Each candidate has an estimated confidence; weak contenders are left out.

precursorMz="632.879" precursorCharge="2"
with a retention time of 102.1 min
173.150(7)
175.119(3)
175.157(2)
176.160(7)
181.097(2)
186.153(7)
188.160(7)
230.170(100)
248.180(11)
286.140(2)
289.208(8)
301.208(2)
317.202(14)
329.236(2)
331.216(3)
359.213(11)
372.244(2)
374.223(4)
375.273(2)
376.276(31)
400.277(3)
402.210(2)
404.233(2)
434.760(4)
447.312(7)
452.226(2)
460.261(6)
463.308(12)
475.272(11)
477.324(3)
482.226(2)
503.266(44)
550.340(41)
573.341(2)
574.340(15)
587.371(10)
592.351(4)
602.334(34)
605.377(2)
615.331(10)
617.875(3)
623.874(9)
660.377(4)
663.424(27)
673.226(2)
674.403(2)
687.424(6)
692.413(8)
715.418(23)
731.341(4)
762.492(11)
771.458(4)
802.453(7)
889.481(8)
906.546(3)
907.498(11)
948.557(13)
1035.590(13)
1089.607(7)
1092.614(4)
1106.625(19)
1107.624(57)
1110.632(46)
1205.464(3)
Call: (+229.16)-SGEVISSK(+229.16) (confidence 0.99)
PTMs: a TMT 6/10/11-plex tag on the N-terminus and a TMT 6/10/11-plex tag on K8
Elemental formula: C49[13C]8H99N11[15N]2O18
Share of listed intensity explained: 57%
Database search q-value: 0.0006
Residues the ladder does not order: none
Interpreted peaks: 376.276 is y1, 463.308 is y2, 550.340 is y3, 663.424 is y4, 762.492 is y5, 948.557 is y7, 317.202 is b1, 374.223 is b2, 503.266 is b3, 602.334 is b4, 715.418 is b5, 802.453 is b6, 889.481 is b7, 289.208 is a1, 475.272 is a3, 574.340 is a4, 687.424 is a5, 623.874 is prec-H2O^2, 286.140 is internal GEV, 230.170 is tag ion

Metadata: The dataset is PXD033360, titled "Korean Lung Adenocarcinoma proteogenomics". The sample was obtained from Homo sapiens. Conditions of this sample: material: lung tissue; clinical group: never-smoker lung adenocarcinoma without EGFR or ALK alteration; extract: tryptic peptides, high-pH reversed-phase fraction, global proteome; fraction: 15. Cleavage enzyme: trypsin. The fragmentation method was HCD, and the measurements were made on Q Exactive.